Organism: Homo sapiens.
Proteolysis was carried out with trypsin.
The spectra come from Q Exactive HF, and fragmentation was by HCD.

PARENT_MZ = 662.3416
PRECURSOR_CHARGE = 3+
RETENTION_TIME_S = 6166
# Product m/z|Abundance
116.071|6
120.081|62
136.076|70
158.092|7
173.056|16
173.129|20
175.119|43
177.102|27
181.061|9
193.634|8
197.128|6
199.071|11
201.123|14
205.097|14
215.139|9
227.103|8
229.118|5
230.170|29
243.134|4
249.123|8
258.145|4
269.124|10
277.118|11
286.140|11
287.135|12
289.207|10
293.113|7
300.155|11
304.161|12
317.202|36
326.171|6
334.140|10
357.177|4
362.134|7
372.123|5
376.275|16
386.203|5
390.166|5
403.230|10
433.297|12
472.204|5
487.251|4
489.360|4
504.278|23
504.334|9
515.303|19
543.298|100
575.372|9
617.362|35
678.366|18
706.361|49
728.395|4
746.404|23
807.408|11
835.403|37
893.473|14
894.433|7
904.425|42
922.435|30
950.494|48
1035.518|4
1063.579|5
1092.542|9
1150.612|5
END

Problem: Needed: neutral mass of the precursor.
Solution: 1984.003 Da; that is (m/z − 1.00728) times 3.

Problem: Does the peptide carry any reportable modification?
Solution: Yes. To be listed: a TMT 6/10/11-plex tag on the N-terminus.

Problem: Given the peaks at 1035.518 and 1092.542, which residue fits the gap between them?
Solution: The peaks are 57.024 apart, matching glycine (G) with residue mass 57.021.

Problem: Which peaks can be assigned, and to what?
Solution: 120.081 = immonium F | 136.076 = immonium Y | 158.092 = y1-17 | 173.129 = int. SL-28 | 175.119 = y1 | 177.102 = int. GF-28 | 197.128 = int. LT-18 | 201.123 = int. SL | 205.097 = int. GF | 215.139 = int. LT | 227.103 = int. PE | 229.118 = int. VE | 230.170 = intact tag | 243.134 = int. EL | 249.123 = int. FE-28 | 258.145 = int. SLG | 277.118 = int. FE | 287.135 = y2-17 | 289.207 = a1 | 293.113 = int. EY | 304.161 = y2 | 317.202 = b1 | 334.140 = int. GFE | 386.203 = y3-17 | 390.166 = int. PEY | 403.230 = y3 | 487.251 = y4-17 | 504.278 = y4 | 515.303 = a3 | 543.298 = b3 | 617.362 = y5 | 678.366 = a4 | 706.361 = b4 | 728.395 = y6-18 | 746.404 = y6 | 807.408 = a5 | 835.403 = b5 | 893.473 = y7 | 904.425 = b6-18 | 922.435 = b6 | 950.494 = y8 | 1035.518 = b7 | 1063.579 = y9 | 1092.542 = b8 | 1150.612 = y10

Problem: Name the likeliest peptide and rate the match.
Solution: [TMT6plex]-SPEYESLGFELTVER
Certainty: firm, 99%

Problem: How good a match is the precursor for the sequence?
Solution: Since the calculated m/z is 662.3404, the error works out to +1.9 ppm.

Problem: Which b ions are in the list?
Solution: b1, b3, b4, b5, b6, b7 and b8.

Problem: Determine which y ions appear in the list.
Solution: y1, y2, y3, y4, y5, y6, y7, y8, y9 and y10.